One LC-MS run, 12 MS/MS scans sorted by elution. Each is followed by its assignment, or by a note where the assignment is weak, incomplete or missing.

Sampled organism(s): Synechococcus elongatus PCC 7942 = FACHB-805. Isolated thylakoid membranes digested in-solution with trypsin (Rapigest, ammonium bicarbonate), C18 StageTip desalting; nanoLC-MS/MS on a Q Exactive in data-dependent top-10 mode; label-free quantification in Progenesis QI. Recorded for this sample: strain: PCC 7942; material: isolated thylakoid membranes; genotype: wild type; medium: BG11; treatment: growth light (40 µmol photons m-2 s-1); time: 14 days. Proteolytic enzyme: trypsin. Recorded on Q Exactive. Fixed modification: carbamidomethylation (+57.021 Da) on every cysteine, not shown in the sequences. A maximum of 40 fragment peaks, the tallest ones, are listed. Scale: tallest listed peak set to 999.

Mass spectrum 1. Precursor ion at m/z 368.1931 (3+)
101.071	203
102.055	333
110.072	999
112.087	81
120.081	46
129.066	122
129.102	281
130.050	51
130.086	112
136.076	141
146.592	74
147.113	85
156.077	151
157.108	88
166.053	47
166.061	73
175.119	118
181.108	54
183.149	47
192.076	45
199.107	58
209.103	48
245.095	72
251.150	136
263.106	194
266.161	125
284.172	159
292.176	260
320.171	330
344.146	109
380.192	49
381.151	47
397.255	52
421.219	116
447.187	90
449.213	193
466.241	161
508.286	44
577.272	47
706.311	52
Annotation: 147.113 is y1, 284.172 is y2, 397.255 is y3, 320.171 is b2, 449.213 is b3, 577.272 is b4, 706.311 is b5, 129.102 is y1-H2O, 130.086 is y1-NH3, 266.161 is y2-H2O, 508.286 is y4-H2O, 292.176 is a2, 421.219 is a3, 251.150 is internal LH, 380.192 is internal ELH, 101.071 is immonium Q, 102.055 is immonium E, 110.072 is immonium H, 112.087 is immonium R-NH3, 136.076 is immonium Y
Interpretation: RYEQELHK
Estimated confidence: confident, 99%
Next best: none in contention
Modified residues: none; Molecular formula: C48H75N15O15; Error: +0.7 ppm; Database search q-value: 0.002

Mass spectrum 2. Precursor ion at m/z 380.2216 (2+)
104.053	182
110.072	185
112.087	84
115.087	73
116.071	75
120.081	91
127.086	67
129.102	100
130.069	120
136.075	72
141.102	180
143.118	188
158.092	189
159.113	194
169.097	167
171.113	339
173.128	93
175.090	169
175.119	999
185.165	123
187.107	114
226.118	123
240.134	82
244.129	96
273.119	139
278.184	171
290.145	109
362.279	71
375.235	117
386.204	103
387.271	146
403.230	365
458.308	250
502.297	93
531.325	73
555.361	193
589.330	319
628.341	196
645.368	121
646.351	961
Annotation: 175.119 is y1, 290.145 is y2, 403.230 is y3, 502.297 is y4, 589.330 is y5, 646.351 is y6, 171.113 is b2, 158.092 is y1-NH3, 273.119 is y2-NH3, 386.204 is y3-NH3, 628.341 is y6-H2O, 240.134 is b3-H2O, 143.118 is a2, 159.113 is internal SV-CO, 169.097 is internal SV-H2O, 187.107 is internal SV, 226.118 is internal GSV-H2O, 244.129 is internal GSV, 112.087 is immonium R-NH3
Interpretation: LGSVLDR
Estimated confidence: confident, 99%
Next best: none in contention
Modified residues: none; Molecular formula: C32H58N10O11; Error: -0.0 ppm; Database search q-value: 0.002

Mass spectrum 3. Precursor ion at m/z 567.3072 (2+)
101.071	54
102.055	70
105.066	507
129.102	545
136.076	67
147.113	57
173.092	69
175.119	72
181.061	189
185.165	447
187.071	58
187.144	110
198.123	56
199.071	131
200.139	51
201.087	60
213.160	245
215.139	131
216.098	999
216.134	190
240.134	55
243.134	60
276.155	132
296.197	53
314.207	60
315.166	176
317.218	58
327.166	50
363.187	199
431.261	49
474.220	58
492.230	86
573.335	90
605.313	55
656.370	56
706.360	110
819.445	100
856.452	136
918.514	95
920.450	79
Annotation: 147.113 is y1, 317.218 is y3, 431.261 is y4, 573.335 is y6, 920.450 is y9, 213.160 is b2, 129.102 is y1-H2O, 656.370 is y7-CH4SO, 856.452 is y9-CH4SO, 185.165 is a2, 102.055 is immonium E
Interpretation: VLAEM[Oxidation]AANGLK selected as M+1
Estimated confidence: probable, 85%
Next best: none in contention
Modified residues: oxidation on M5; Molecular formula: C48H85N13O16S

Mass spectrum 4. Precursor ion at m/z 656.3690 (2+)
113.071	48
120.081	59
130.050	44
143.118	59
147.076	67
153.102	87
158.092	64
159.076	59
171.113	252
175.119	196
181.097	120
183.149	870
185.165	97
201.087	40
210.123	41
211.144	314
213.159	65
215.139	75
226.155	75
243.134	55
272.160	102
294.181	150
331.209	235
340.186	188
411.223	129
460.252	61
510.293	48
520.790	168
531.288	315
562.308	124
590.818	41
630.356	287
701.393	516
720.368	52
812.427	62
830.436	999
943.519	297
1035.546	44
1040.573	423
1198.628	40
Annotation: 175.119 is y1, 331.209 is y3, 460.252 is y4, 531.288 is y5, 630.356 is y6, 701.393 is y7, 830.436 is y8, 943.519 is y9, 1040.573 is y10, 520.790 is y10++, 171.113 is b2, 272.160 is b3, 158.092 is y1-NH3, 812.427 is y8-H2O, 562.308 is y11-H2O++, 590.818 is y12-H2O++, 153.102 is b2-H2O, 143.118 is a2, 159.076 is internal GT, 183.149 is internal PI-CO, 201.087 is internal EA, 211.144 is internal PI, 215.139 is internal IE-CO, 243.134 is internal IE, 340.186 is internal PIE, 411.223 is internal PIEA, 510.293 is internal PIEAV
Interpretation: LGTPIEAVAEGVR
Estimated confidence: confident, 99%
Next best: none in contention
Modified residues: none; Molecular formula: C57H98N16O19; Error: +3.1 ppm; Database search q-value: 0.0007

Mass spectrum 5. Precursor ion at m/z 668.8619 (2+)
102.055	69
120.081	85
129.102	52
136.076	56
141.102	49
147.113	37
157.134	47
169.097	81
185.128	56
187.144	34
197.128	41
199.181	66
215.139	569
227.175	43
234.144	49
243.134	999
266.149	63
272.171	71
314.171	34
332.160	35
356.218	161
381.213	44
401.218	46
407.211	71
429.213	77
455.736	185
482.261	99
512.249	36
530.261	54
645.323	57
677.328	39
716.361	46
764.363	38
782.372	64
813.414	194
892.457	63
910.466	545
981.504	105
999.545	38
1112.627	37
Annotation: 147.113 is y1, 234.144 is y2, 381.213 is y3, 482.261 is y4, 645.323 is y5, 716.361 is y6, 813.414 is y7, 407.211 is y7++, 910.466 is y8, 455.736 is y8++, 981.504 is y9, 243.134 is b2, 356.218 is b3, 129.102 is y1-H2O, 892.457 is y8-H2O, 215.139 is a2, 141.102 is internal AP-CO, 157.134 is internal IA-CO, 169.097 is internal AP, 185.128 is internal IA, 266.149 is internal APP, 314.171 is internal EIA, 332.160 is internal PAY, 429.213 is internal PPAY, 530.261 is internal PPAYT, 677.328 is internal PPAYTF, 102.055 is immonium E, 120.081 is immonium F, 136.076 is immonium Y
Interpretation: LEIAPPAYTFSK
Estimated confidence: confident, 99%
Next best: none in contention
Modified residues: none; Molecular formula: C64H97N13O18; Error: +1.3 ppm; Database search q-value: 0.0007

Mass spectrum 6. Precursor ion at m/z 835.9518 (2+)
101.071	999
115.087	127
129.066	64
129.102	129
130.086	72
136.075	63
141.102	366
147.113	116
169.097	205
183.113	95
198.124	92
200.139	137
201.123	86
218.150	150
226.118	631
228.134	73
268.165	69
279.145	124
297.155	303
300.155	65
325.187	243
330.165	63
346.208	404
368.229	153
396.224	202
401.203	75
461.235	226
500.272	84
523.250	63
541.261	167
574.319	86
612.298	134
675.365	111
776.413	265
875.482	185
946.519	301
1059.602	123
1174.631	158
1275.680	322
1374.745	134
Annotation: 147.113 is y1, 218.150 is y2, 346.208 is y4, 461.235 is y5, 574.319 is y6, 675.365 is y7, 776.413 is y8, 875.482 is y9, 946.519 is y10, 1059.602 is y11, 1174.631 is y12, 1275.680 is y13, 1374.745 is y14, 169.097 is b2, 297.155 is b3, 396.224 is b4, 612.298 is b6, 129.102 is y1-H2O, 130.086 is y1-NH3, 200.139 is y2-H2O, 201.123 is y2-NH3, 279.145 is b3-H2O, 141.102 is a2, 368.229 is a4, 129.066 is internal GA, 198.124 is internal PQ-CO, 226.118 is internal PQ, 228.134 is internal QV, 300.155 is internal DIA, 325.187 is internal PQV, 330.165 is internal TDI, 401.203 is internal TDIA, 541.261 is internal PQVTD, 101.071 is immonium Q
Interpretation: APQVTDIAVTTIDGAAK
Estimated confidence: confident, 99%
Next best: none in contention
Modified residues: none; Molecular formula: C72H123N19O26; Error: +0.2 ppm; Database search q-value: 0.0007

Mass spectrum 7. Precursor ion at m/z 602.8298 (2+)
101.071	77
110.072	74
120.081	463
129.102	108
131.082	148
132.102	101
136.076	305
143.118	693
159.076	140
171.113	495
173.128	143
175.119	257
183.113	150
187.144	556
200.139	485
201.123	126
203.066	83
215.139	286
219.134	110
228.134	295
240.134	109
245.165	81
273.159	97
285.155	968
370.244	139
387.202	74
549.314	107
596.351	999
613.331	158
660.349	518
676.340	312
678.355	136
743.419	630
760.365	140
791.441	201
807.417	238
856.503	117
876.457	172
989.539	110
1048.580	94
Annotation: 175.119 is y1, 660.349 is y6, 807.417 is y7, 171.113 is b2, 285.155 is b3, 596.351 is y6-CH4SO, 743.419 is y7-CH4SO, 856.503 is y8-CH4SO, 143.118 is a2, 120.081 is immonium F
Interpretation: GINIFPLGAM[Oxidation]R
Estimated confidence: confident, 99%
Next best: none in contention
Modified residues: oxidation on M10; Molecular formula: C54H89N15O14S; Error: +1.4 ppm; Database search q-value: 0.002

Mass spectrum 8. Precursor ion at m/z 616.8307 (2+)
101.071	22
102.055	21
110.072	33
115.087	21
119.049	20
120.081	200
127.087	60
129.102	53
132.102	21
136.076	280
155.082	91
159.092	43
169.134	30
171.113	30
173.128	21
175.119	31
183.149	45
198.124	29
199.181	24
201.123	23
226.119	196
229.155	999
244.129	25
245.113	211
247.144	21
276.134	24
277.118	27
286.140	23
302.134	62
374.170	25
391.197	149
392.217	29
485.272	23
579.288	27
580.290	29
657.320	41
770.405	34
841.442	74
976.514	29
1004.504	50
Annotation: 132.102 is y1, 229.155 is y2, 392.217 is y3, 485.272 is b5, 657.320 is b7, 770.405 is b8, 841.442 is b9, 1004.504 is b10, 976.514 is a10, 171.113 is internal GL, 286.140 is internal LGD, 102.055 is immonium E, 136.076 is immonium Y
Interpretation: KEGGLGDLAYPL
Estimated confidence: confident, 99%
Next best: none in contention
Modified residues: none; Molecular formula: C56H89N13O18; Error: +1.6 ppm; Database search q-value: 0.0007

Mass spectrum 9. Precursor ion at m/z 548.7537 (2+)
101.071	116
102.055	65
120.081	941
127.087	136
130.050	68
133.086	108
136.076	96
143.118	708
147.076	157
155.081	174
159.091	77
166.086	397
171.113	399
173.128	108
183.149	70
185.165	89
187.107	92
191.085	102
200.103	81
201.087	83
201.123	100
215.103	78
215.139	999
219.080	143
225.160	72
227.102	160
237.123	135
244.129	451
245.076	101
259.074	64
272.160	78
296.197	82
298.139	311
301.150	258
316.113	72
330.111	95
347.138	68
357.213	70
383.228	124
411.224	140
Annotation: 166.086 is y1, 237.123 is y2, 171.113 is b2, 143.118 is a2, 316.113 is internal DEA, 347.138 is internal AQM[Oxidation], 101.071 is immonium Q, 102.055 is immonium E, 120.081 is immonium F
Interpretation: GLVDEAQM[Oxidation]AF
Estimated confidence: unlikely, 30%
Next best: none in contention

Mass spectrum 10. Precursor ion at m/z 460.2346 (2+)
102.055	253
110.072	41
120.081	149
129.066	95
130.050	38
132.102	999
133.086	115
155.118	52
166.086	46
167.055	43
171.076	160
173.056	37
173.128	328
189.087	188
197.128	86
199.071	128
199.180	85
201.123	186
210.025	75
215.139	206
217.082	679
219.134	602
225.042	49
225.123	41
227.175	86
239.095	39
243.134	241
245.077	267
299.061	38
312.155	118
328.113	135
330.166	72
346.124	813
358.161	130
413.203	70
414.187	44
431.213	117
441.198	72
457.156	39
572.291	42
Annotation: 132.102 is y1, 219.134 is y2, 217.082 is b2, 346.124 is b3, 572.291 is b5, 201.123 is y2-H2O, 330.166 is y3-H2O, 199.071 is b2-H2O, 328.113 is b3-H2O, 441.198 is b4-H2O, 189.087 is a2, 199.180 is internal IL-CO, 215.139 is internal EI-CO, 225.123 is internal EI-H2O, 227.175 is internal IL, 243.134 is internal EI, 245.077 is internal DE, 358.161 is internal DEI, 102.055 is immonium E
Interpretation: TDEILESL
Estimated confidence: confident, 99%
Next best: none in contention
Modified residues: none; Molecular formula: C39H66N8O17; Error: +0.1 ppm; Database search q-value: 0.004

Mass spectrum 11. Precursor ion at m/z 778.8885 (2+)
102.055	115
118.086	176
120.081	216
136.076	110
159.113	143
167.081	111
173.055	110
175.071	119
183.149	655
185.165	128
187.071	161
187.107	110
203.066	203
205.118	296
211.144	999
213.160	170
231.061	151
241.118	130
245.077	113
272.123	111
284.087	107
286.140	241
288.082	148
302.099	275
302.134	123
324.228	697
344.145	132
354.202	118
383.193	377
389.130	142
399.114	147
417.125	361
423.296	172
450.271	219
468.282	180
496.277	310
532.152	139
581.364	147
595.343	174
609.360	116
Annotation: 118.086 is y1, 205.118 is y2, 173.055 is b2, 286.140 is b3, 383.193 is b4, 496.277 is b5, 609.360 is b6, 187.107 is y2-H2O, 302.134 is y3-H2O, 468.282 is a5, 581.364 is a6, 284.087 is internal DGE-H2O, 288.082 is internal DDG, 302.099 is internal DGE, 324.228 is internal LPL, 344.145 is internal IDD, 389.130 is internal GEDS, 417.125 is internal DDGE, 423.296 is internal PLIV, 102.055 is immonium E
Interpretation: GDLPLIVIDDGEDSV
Estimated confidence: confident, 99%
Next best: none in contention
Modified residues: none; Molecular formula: C67H109N15O27; Error: +0.5 ppm; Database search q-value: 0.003

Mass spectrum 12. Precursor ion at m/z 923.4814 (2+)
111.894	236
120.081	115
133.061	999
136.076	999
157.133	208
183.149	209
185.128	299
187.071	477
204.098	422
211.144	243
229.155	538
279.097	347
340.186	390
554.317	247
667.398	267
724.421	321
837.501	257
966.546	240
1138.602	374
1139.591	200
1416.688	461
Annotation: 133.061 is y1, 204.098 is y2, 211.144 is b2, 554.317 is b5, 667.398 is b6, 724.421 is b7, 837.501 is b8, 966.546 is b9, 1138.602 is b11, 1416.688 is b13, 187.071 is y2-NH3, 183.149 is a2, 157.133 is internal LA-CO, 185.128 is internal LA, 279.097 is internal DY, 340.186 is internal PLE, 136.076 is immonium Y
Interpretation: LPLETLGLEGDYDILAN
Estimated confidence: confident, 98%
Next best: none in contention
Modified residues: none; Molecular formula: C83H132N18O29; Error: +4.1 ppm; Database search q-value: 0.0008